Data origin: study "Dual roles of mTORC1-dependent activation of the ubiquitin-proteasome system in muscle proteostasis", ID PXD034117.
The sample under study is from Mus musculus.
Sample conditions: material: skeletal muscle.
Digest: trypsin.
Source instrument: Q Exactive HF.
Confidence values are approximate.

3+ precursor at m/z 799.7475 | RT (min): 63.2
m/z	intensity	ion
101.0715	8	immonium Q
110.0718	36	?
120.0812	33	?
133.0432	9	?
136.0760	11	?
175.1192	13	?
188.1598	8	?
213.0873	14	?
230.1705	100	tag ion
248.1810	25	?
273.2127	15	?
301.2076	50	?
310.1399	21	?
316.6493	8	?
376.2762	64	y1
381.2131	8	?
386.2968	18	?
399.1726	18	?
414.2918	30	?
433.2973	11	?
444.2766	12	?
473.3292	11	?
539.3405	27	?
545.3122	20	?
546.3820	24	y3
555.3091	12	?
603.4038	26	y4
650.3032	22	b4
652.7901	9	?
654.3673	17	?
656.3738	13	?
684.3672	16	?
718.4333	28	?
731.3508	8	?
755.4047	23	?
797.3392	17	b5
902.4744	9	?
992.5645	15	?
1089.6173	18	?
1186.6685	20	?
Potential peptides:
  [TMT6plex]-EGSM[Oxidation]M[Oxidation]LQIDVDTVNGGLK[TMT6plex], probability 90%
Molecular formula: C95[13C]8H175N23[15N]2O35S2 | Calculated monoisotopic mass: 2396.2333 Da | Precursor error: -5.3 ppm | Intensity explained: 31% | Backbone bonds with an ion: 5 of 17 | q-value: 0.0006 | Precursor neutral mass: 2396.221 Da | Order not shown by the fragments: E1-M4, L6-N14, G16-L17